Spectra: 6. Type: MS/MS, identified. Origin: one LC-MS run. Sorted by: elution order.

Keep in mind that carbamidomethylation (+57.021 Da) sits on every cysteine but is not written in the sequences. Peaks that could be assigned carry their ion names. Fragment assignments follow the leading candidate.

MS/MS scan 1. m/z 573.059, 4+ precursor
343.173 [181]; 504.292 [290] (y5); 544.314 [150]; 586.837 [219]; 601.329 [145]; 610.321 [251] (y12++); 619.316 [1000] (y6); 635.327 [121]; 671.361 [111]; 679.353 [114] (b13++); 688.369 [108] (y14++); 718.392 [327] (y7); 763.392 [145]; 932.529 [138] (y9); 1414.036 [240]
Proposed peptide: DLNVKESKGVEGTTLVDGKGSR - strong, 90%
Calculated monoisotopic mass: 2288.1972 Da
Backbone bonds with an ion: 6 of 21
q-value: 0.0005

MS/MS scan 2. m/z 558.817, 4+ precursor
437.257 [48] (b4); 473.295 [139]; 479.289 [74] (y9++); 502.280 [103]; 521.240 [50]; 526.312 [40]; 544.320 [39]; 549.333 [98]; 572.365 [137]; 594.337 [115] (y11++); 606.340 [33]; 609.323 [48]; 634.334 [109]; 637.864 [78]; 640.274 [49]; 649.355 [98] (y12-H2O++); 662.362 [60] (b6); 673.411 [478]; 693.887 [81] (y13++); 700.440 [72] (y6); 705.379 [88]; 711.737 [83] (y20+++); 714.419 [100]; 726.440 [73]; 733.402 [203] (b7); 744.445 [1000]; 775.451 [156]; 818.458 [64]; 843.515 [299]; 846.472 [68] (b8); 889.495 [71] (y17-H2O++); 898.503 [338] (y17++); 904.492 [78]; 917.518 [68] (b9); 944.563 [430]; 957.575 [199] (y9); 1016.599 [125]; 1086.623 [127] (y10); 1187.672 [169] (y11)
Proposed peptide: VISHPQALAQTEGSLNKLTPK - very strong, 99%
Calculated monoisotopic mass: 2231.2274 Da
Backbone bonds with an ion: 10 of 20
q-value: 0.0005

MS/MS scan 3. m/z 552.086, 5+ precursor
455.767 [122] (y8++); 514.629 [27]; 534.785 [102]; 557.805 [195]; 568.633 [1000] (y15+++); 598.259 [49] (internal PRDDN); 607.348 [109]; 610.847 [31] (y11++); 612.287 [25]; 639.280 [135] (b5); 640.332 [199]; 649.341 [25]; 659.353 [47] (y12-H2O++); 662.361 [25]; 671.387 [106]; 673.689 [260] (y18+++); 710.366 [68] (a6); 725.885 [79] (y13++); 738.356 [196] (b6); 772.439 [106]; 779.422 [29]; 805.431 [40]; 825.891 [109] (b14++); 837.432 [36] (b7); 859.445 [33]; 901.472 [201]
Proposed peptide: DGRFYVVTDPRDDNPVNPRPGTLR - strong, 90%
Calculated monoisotopic mass: 2755.3790 Da
Backbone bonds with an ion: 8 of 23
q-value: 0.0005

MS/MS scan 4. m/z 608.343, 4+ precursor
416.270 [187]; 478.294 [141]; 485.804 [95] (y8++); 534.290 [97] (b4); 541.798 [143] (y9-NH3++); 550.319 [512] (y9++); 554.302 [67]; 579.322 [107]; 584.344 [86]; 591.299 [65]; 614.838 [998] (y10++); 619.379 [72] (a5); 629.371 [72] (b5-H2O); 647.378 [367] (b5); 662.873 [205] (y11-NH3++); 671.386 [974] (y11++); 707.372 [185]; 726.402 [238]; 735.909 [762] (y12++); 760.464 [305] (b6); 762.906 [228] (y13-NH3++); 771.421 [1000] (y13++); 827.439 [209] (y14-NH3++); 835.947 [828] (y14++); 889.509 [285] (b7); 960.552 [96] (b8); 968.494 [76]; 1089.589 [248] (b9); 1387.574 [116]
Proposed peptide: KYIELLEAEIEELNRQVGRK - strong, 90%
Calculated monoisotopic mass: 2429.3278 Da
Backbone bonds with an ion: 9 of 19
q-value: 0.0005

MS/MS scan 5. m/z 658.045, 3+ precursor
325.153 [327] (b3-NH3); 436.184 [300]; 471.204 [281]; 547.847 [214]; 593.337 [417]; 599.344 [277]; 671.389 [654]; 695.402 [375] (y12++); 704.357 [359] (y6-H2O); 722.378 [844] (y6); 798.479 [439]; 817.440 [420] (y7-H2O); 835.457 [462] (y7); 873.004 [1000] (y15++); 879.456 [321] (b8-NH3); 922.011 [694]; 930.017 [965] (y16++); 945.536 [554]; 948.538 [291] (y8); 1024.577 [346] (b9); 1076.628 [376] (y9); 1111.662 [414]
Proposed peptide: LNNQLDVVKLLEKDAFL - very strong, 99%
Calculated monoisotopic mass: 1971.1041 Da
Backbone bonds with an ion: 7 of 16
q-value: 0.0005

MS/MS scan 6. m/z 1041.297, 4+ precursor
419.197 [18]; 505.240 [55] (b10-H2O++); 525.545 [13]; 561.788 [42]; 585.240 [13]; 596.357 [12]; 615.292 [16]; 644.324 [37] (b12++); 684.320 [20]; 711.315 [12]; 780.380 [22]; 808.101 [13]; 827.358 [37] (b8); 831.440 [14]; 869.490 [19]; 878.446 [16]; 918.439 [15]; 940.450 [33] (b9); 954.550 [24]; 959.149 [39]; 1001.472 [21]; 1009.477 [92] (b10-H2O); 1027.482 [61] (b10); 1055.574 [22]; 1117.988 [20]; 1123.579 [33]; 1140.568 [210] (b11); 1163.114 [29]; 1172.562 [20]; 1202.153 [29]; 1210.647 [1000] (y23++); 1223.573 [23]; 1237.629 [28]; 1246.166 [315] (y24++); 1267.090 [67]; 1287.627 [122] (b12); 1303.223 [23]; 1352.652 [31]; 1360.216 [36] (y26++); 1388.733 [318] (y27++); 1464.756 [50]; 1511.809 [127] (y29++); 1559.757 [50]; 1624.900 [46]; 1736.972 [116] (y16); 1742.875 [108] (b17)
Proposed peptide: RASENGPDLSIFVGDLAPDVSDAVLLETFAGRYPSVKGAK - strong, 90%
Calculated monoisotopic mass: 4161.1382 Da
Backbone bonds with an ion: 10 of 39
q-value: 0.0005

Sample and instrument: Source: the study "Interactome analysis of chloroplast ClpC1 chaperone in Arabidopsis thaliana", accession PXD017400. In terms of species, the sample is from Arabidopsis thaliana. In vivo substrate trapping of the chloroplast chaperone CLPC1 in Arabidopsis thaliana. Rosette leaf extracts from plants expressing STREPII-tagged CLPC1 wild type or a Walker B trap mutant were affinity purified and analysed by gel-slice LC-MS/MS to find enriched interactors. Strep-Tactin XT affinity purification, SDS-PAGE, 6 gel slices per lane, in-gel trypsin digestion, nanoLC C18 100 min gradient, Q Exactive data-dependent MS/MS. The sample: material: rosette leaf, StrepTactin affinity eluate. Cleavage enzyme: trypsin. Mass spectrometer used: Q Exactive.